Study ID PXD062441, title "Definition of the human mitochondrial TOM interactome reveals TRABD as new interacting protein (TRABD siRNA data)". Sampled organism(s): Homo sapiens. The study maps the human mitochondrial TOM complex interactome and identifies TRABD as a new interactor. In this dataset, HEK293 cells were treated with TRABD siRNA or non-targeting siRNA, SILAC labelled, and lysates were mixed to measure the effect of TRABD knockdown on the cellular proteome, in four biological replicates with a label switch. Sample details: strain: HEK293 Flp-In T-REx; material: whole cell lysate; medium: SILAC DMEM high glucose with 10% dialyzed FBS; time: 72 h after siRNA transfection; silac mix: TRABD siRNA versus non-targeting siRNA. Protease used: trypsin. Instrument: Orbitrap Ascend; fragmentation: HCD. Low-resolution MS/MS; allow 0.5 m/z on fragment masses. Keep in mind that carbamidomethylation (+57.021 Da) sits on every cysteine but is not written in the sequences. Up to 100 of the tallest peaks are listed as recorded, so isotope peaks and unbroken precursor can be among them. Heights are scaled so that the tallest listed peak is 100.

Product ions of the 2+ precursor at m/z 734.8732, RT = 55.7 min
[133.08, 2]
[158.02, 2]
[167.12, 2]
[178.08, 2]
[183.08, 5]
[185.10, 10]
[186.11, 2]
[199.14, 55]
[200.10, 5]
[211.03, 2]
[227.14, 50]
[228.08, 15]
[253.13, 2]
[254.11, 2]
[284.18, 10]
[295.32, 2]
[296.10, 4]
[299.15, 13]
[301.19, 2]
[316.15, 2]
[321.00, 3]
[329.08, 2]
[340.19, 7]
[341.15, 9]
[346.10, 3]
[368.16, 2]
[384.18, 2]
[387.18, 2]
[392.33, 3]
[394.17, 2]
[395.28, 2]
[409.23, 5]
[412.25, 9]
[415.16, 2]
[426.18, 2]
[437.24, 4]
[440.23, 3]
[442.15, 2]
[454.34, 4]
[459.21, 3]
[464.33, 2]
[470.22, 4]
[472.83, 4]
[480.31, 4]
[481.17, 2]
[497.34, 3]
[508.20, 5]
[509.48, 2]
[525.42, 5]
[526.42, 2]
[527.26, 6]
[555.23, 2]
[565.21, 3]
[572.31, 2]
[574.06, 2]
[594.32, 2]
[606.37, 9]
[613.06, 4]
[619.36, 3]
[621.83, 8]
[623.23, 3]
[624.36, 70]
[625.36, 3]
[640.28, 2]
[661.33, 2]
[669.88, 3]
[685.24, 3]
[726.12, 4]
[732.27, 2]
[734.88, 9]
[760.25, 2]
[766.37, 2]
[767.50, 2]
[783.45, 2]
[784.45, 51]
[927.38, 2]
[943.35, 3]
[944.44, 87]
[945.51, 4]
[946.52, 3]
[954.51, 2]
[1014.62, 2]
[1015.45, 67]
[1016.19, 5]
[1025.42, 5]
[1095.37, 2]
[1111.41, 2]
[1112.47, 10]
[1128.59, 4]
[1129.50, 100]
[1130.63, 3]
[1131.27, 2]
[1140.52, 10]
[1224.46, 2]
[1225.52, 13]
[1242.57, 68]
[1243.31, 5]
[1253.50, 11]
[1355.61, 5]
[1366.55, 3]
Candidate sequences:
1. ILLNACCPGWVR[Label:13C(6)15N(4)], 0.99
Mods: a heavy SILAC label on R12; Formula: C58[13C]6H103N15[15N]4O16S2; Calculated mass: 1467.7354 Da; Share of listed intensity explained: 74%; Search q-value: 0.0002; Protein match: Carbonyl reductase [NADPH] 1 (CBR1, P16152); Species: Homo sapiens; Order taken from the database: none
Peak identities:
185.10	y1
199.14	a2
227.14	b2
284.18	y2
340.19	b3
437.24	b4-NH3
454.34	b4
470.22	y3
472.83	y7++
497.34	a5
525.42	b5
526.42	b5 13C
527.26	y4
565.21	y9++
606.37	y5-H2O
621.83	y10++
624.36	y5
625.36	y5 13C
685.24	b6
784.45	y6
944.44	y7
945.51	y7 13C
1015.45	y8
1112.47	y9-NH3
1129.50	y9
1130.63	y9 13C
1225.52	y10-NH3
1242.57	y10
1355.61	y11